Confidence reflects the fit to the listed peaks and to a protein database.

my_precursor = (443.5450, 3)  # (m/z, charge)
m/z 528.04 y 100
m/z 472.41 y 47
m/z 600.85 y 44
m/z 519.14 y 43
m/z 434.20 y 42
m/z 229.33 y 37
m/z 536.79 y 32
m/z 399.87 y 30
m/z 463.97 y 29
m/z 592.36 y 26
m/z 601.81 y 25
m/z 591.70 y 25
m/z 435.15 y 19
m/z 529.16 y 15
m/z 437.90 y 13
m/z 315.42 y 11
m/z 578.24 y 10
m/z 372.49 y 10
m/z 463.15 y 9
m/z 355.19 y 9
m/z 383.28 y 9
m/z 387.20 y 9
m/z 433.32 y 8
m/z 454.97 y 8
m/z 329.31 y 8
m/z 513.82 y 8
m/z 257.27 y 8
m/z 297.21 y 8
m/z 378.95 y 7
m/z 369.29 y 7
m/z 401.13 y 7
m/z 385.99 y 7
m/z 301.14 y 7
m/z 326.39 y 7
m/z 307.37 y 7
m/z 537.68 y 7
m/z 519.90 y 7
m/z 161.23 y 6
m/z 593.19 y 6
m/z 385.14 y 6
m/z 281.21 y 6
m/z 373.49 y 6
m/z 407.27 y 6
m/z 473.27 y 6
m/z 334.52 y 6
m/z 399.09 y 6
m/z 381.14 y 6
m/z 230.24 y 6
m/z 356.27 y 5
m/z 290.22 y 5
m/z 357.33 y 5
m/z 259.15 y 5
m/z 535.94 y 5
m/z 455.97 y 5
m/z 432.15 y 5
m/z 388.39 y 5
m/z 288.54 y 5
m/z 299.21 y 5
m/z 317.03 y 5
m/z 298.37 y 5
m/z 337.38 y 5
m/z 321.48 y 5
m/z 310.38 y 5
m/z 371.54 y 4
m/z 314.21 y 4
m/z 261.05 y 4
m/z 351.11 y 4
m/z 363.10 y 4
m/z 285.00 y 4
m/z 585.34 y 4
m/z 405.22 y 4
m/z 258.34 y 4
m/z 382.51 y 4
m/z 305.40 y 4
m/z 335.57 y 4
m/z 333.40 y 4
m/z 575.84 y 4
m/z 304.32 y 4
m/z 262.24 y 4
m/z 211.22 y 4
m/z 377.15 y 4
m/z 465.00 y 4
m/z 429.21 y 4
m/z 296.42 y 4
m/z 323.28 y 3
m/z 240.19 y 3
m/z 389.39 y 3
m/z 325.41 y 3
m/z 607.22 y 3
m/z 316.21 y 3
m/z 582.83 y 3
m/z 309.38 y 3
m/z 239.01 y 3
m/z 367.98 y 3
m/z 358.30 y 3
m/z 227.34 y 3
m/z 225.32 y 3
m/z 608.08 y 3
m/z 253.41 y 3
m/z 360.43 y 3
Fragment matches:
* 528.04 = y4
* 315.42 = y5++
* 372.49 = y6++
* 472.41 = y8++
* 536.79 = y9++
* 600.85 = y10++
* 229.33 = a2
* 591.70 = b10++ or y10-H2O++
* 437.90 = p-H2O+++
* 529.16 = y4 isotope
Plausible peptides:
1. KQKNSNTDS[Phospho]VK - 0.40
2. KQKNSNT[Phospho]DSVK - 0.25
3. KQKNS[Phospho]NTDSVK - 0.10
Too few site-determining ions to place the modification firmly.
Measured neutral mass: 1327.613 Da

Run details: Sample source (organism): Mus musculus. Experimental condition: strain: JAWS II; extract: TiO2 phosphopeptide enrichment. These spectra were measured on LTQ Orbitrap Elite. Low-resolution MS/MS; allow 0.5 m/z on fragment masses.